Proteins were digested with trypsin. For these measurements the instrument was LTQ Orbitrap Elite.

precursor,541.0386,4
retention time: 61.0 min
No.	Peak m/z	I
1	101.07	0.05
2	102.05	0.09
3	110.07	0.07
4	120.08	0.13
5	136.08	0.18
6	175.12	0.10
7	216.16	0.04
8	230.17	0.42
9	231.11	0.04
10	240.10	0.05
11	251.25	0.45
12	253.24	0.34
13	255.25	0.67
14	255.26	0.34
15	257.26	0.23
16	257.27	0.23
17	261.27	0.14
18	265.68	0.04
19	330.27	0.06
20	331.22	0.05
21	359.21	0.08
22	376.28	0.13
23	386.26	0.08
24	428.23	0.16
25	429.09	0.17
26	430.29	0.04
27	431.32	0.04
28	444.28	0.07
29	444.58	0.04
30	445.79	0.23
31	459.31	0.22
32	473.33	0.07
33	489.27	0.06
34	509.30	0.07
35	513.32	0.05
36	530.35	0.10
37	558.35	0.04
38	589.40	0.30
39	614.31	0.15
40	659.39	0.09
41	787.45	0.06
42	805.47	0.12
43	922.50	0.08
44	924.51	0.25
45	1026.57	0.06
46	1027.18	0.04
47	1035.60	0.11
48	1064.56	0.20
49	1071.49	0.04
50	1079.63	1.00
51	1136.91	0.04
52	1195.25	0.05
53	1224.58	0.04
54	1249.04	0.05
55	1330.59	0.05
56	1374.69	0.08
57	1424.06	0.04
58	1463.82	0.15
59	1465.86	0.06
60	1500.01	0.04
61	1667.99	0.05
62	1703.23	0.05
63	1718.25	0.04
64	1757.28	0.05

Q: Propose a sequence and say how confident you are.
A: {"TK(+229.16)AEQFYSGDTDGK(+229.16)R": "99%"}

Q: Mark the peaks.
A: 175.12 y1, 589.40 y3, 805.47 y5, 489.27 y7 2+, 1064.56 y8, 614.31 y9 2+, 1374.69 y10, 459.31 b2, 530.35 b3, 265.68 b3 2+, 659.39 b4, 787.45 b5, 513.32 b3-NH3, 431.32 a2, 558.35 internal K(+229.16)AE, 101.07 imm Q, 102.05 imm E, 120.08 imm F, 136.08 imm Y, 230.17 cleaved tag

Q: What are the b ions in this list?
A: b2, b3, b4 and b5.

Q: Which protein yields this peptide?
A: 2-oxoglutarate dehydrogenase complex component E1 (A0A3Q2CVA0), residues 197 to 211.